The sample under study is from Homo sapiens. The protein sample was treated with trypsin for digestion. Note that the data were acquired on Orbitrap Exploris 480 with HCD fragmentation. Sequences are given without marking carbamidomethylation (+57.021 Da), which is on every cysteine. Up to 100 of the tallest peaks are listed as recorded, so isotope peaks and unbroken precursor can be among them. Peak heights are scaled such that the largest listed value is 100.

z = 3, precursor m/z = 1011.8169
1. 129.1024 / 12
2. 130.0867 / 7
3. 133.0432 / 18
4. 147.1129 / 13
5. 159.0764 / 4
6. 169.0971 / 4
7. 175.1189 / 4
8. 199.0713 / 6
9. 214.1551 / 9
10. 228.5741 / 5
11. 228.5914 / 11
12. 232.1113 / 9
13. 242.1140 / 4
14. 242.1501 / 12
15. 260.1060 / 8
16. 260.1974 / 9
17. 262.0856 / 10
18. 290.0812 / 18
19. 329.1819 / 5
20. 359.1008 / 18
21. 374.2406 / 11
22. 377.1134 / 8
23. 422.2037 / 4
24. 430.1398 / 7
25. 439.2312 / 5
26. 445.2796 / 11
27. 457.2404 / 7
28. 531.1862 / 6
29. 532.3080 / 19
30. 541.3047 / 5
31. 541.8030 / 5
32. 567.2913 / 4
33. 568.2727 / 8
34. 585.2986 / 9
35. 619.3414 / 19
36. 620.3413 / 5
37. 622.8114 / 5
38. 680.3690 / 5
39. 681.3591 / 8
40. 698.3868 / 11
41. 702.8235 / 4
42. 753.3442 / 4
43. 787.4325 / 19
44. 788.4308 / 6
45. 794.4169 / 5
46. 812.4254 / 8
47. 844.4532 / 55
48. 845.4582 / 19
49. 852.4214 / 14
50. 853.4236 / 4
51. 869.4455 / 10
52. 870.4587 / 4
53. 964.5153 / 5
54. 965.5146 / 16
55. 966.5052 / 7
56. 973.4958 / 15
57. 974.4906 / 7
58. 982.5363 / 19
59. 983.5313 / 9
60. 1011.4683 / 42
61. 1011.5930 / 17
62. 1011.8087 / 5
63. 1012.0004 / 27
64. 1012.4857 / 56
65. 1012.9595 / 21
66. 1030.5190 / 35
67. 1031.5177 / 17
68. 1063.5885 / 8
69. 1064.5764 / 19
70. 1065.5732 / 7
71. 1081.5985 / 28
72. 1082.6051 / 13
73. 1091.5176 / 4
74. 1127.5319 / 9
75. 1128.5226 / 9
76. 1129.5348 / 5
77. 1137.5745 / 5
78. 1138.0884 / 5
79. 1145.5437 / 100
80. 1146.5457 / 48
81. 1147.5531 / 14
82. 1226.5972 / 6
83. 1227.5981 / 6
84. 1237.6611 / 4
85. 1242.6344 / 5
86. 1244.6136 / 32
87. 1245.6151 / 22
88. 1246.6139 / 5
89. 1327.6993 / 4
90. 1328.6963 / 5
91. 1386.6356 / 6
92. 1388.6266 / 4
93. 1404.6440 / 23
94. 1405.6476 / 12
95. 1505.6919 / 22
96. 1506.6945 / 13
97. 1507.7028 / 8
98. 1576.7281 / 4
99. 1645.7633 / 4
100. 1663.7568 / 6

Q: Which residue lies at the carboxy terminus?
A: K, that is, lysine.

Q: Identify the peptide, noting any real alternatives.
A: QLSQQLNGLVCESATCVN(deam)GEGPASSANLK (99%)

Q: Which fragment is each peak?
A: y1-H2O+ at 129.1024, y1-NH3+ at 130.0867, immonium C(cam) at 133.0432, y1+ at 147.1129, int SA at 159.0764, int PA at 169.0971, a2+ at 214.1551, int VC-CO at 232.1113, b2+ at 242.1501, int VC at 260.1060, y2+ at 260.1974, int TC at 262.0856, int CE at 290.0812, b3+ at 329.1819, int CES-H2O at 359.1008, y3+ at 374.2406, int CES at 377.1134, b4-H2O+ at 439.2312, y4+ at 445.2796, b4+ at 457.2404, y5+ at 532.3080, b5-H2O+ at 567.2913, b5-NH3+ at 568.2727, b5+ at 585.2986, y6+ at 619.3414, y6+ iso1 at 620.3413, y13++ at 622.8114, b6-H2O+ at 680.3690, b6-NH3+ at 681.3591, b6+ at 698.3868, y14++ at 702.8235, y15++ at 753.3442, y8+ at 787.4325, y8+ iso1 at 788.4308, b7-H2O+ at 794.4169, b7+ at 812.4254, y9+ at 844.4532, y9+ iso1 at 845.4582, b8-NH3+ at 852.4214, b8-NH3+ iso1 at 853.4236, b8+ at 869.4455, b9-H2O+ at 964.5153, b9-NH3+ at 965.5146, y10+ at 973.4958, y10+ iso1 at 974.4906, b9+ at 982.5363, b9+ iso1 at 983.5313, precursor+++ at 1011.8087, y11+ at 1030.5190, y11+ iso1 at 1031.5177, b10-H2O+ at 1063.5885, b10-NH3+ at 1064.5764, b10-NH3+ iso1 at 1065.5732, b10+ at 1081.5985, b10+ iso1 at 1082.6051, y12-H2O+ at 1127.5319, y12-NH3+ at 1128.5226, y12-NH3+ iso1 at 1129.5348, y12+ at 1145.5437, y12+ iso1 at 1146.5457, y12+ iso2 at 1147.5531, y13-H2O+ at 1226.5972, y13-H2O+ iso1 at 1227.5981, y13+ at 1244.6136, y13+ iso1 at 1245.6151, y13+ iso2 at 1246.6139, y14-H2O+ at 1386.6356, y14+ at 1404.6440, y14+ iso1 at 1405.6476, y15+ at 1505.6919, y15+ iso1 at 1506.6945, y15+ iso2 at 1507.7028, y16+ at 1576.7281, y17-H2O+ at 1645.7633, y17+ at 1663.7568